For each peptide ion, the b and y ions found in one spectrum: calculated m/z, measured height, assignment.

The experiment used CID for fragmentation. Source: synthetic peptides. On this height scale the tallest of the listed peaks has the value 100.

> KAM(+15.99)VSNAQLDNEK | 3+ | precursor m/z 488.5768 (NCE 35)
147.11 <2>(y1) 200.14 <6>(b2) 267.14 <4>(b5^2) 276.16 <3>(y2) 309.66 <24>(y5^2) 324.16 <44>(b6^2) 347.17 <2>(b3) 359.68 <35>(b7^2) 373.69 <44>(y6^2) 390.20 <11>(y3)
409.21 <40>(y7^2) 423.71 <69>(b8^2) 446.24 <4>(b4) 466.23 <19>(y8^2) 480.25 <78>(b9^2) 505.23 <91>(y4) 533.28 <2>(b5) 537.77 <12>(b10^2) 559.28 <2>(y10^2) 594.79 <6>(b11^2)
618.31 <100>(y5) 632.80 <5>(y11^2) 647.32 <25>(b6) 659.31 <15>(b12^2) 668.31 <25>(y12^2) 718.36 <27>(b7) 746.37 <49>(y6) 817.41 <19>(y7) 846.41 <10>(b8)

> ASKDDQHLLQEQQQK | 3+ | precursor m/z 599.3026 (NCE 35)
259.12 <2>(b5^2) 266.15 <3>(y4^2) 275.17 <4>(y2) 287.17 <3>(b3) 330.67 <1>(y5^2) 391.68 <51>(b7^2) 394.70 <3>(y6^2) 402.20 <10>(b4) 403.23 <9>(y3) 448.22 <49>(b8^2)
451.24 <7>(y7^2) 504.76 <32>(b9^2) 507.78 <10>(y8^2) 517.23 <90>(b5) 531.29 <20>(y4) 568.79 <29>(b10^2) 576.31 <56>(y9^2) 633.31 <25>(b11^2) 640.34 <67>(y10^2) 645.28 <11>(b6)
660.33 <46>(y5) 697.34 <34>(b12^2) 755.37 <57>(y12^2) 761.37 <21>(b13^2) 782.34 <41>(b7) 788.39 <84>(y6) 819.42 <46>(y13^2) 825.40 <32>(b14^2) 862.93 <4>(y14^2) 895.43 <9>(b8)
901.47 <100>(y7) 1008.51 <5>(b9) 1014.56 <28>(y8) 1136.57 <2>(b10)

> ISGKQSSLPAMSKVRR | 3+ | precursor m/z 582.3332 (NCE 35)
175.12 <2>(y1) 201.12 <1>(b2) 331.22 <1>(y2) 386.24 <4>(b4) 388.73 <1>(y6^2) 401.23 <2>(b8^2) 430.29 <2>(y3) 472.78 <8>(y8^2) 485.27 <2>(b10^2) 514.30 <9>(b5)
529.32 <6>(y9^2) 550.79 <1>(b11^2) 558.38 <2>(y4) 572.83 <13>(y10^2) 601.33 <2>(b6) 616.35 <42>(y11^2) 645.42 <1>(y5) 680.38 <100>(y12^2) 744.43 <9>(y13^2) 772.94 <39>(y14^2)
776.46 <3>(y6) 785.94 <23>(b15^2) 801.45 <2>(b8) 816.45 <24>(y15^2)

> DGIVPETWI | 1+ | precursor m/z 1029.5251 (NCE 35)
419.23 <2>(y3) 611.30 <2>(b6) 645.32 <100>(y5) 712.35 <13>(b7) 744.39 <10>(y6) 898.43 <48>(b8) 914.50 <2>(y8)

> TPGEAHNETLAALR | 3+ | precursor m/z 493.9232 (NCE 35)
175.12 <1>(y1) 199.11 <6>(b2) 272.18 <1>(y5^2) 288.20 <3>(y2) 297.14 <3>(b6^2) 354.16 <6>(b7^2) 359.24 <14>(y3) 385.17 <5>(b4) 418.68 <34>(b8^2) 430.28 <42>(y4)
444.25 <4>(y8^2) 456.21 <1>(b5) 469.20 <25>(b9^2) 512.78 <3>(y9^2) 525.75 <10>(b10^2) 543.36 <28>(y5) 548.30 <10>(y10^2) 561.26 <3>(b11^2) 593.27 <5>(b6) 596.78 <3>(b12^2)
612.82 <5>(y11^2) 641.33 <100>(y12^2) 644.41 <25>(y6) 689.86 <28>(y13^2) 773.45 <4>(y7) 836.35 <1>(b8) 887.49 <3>(y8) 937.40 <3>(b9)

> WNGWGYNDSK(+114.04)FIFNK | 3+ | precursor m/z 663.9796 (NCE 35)
261.16 <10>(y2) 301.13 <13>(b2) 334.69 <3>(y5^2) 358.15 <5>(b3) 408.22 <32>(y3) 455.76 <9>(y6^2) 499.28 <29>(y7^2) 521.31 <20>(y4) 544.23 <5>(b4) 556.79 <9>(y8^2)
601.25 <3>(b5) 613.81 <24>(y9^2) 668.38 <18>(y5) 695.34 <23>(y10^2) 723.85 <70>(y11^2) 735.32 <2>(b11^2) 764.32 <4>(b6) 791.86 <3>(b12^2) 816.89 <22>(y12^2) 845.40 <100>(y13^2)
865.39 <5>(b13^2) 878.36 <2>(b7) 902.43 <24>(y14^2) 910.51 <4>(y6) 922.41 <27>(b14^2) 993.38 <4>(b8) 997.55 <4>(y7) 1080.42 <1>(b9) 1112.57 <3>(y8) 1226.62 <2>(y9)

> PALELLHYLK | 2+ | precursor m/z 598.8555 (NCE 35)
169.10 <3>(b2) 260.20 <19>(y2) 282.18 <23>(b3) 337.21 <20>(y5^2) 387.73 <22>(b7^2) 411.22 <57>(b4) 423.26 <57>(y3) 458.27 <8>(y7^2) 469.26 <50>(b8^2) 514.81 <77>(y8^2)
524.31 <48>(b5) 525.80 <16>(b9^2) 550.33 <70>(y9^2) 560.32 <100>(y4) 637.39 <36>(b6) 673.40 <77>(y5) 774.45 <59>(b7) 786.49 <73>(y6) 915.53 <73>(y7) 937.51 <43>(b8)
1028.61 <85>(y8) 1050.60 <90>(b9) 1099.65 <22>(y9)

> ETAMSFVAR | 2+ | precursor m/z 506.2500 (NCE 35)
175.12 <10>(y1) 231.10 <3>(b2) 246.16 <41>(y2) 290.17 <3>(y5^2) 302.13 <3>(b3) 345.22 <41>(y3) 355.69 <5>(y6^2) 391.20 <4>(y7^2) 433.18 <4>(b4) 441.73 <1>(y8^2)
492.29 <52>(y4) 520.21 <1>(b5) 579.32 <100>(y5) 710.37 <13>(y6) 766.34 <1>(b7) 781.40 <13>(y7) 837.38 <1>(b8)

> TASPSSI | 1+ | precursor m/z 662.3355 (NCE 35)
219.13 <2>(y2) 306.17 <1>(y3) 357.18 <3>(b4) 403.22 <100>(y4) 444.21 <5>(b5) 490.25 <46>(y5) 531.24 <24>(b6)

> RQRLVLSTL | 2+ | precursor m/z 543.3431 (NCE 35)
233.15 <39>(y2) 277.68 <15>(b4^2) 285.17 <18>(b2) 320.18 <21>(y3) 327.21 <44>(b5^2) 383.76 <31>(b6^2) 401.26 <8>(y7^2) 427.27 <75>(b7^2) 433.27 <10>(y4) 441.27 <41>(b3)
465.29 <20>(y8^2) 477.80 <100>(b8^2) 554.35 <5>(b4) 645.42 <3>(y6) 653.42 <8>(b5) 766.50 <5>(b6) 801.52 <15>(y7) 853.54 <2>(b7) 929.58 <51>(y8) 954.58 <7>(b8)

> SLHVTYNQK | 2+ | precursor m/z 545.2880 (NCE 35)
338.18 <20>(b3) 389.21 <3>(y3) 437.25 <13>(b4) 445.23 <100>(y7^2) 501.77 <2>(y8^2) 538.30 <3>(b5) 552.28 <4>(y4) 653.33 <33>(y5) 701.36 <2>(b6) 752.39 <32>(y6)
815.40 <2>(b7) 889.45 <6>(y7) 943.46 <3>(b8)

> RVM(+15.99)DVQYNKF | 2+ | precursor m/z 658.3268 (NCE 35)
294.18 <22>(y2) 373.19 <4>(b6^2) 403.21 <7>(b3) 408.22 <11>(y3) 454.72 <20>(b7^2) 511.74 <4>(b8^2) 518.24 <65>(b4) 530.74 <2>(y8^2) 571.29 <15>(y4) 575.79 <13>(b9^2)
580.28 <2>(y9^2) 617.31 <78>(b5) 699.35 <7>(y5) 745.37 <100>(b6) 798.41 <52>(y6) 908.43 <70>(b7) 1022.47 <74>(b8) 1150.57 <4>(b9)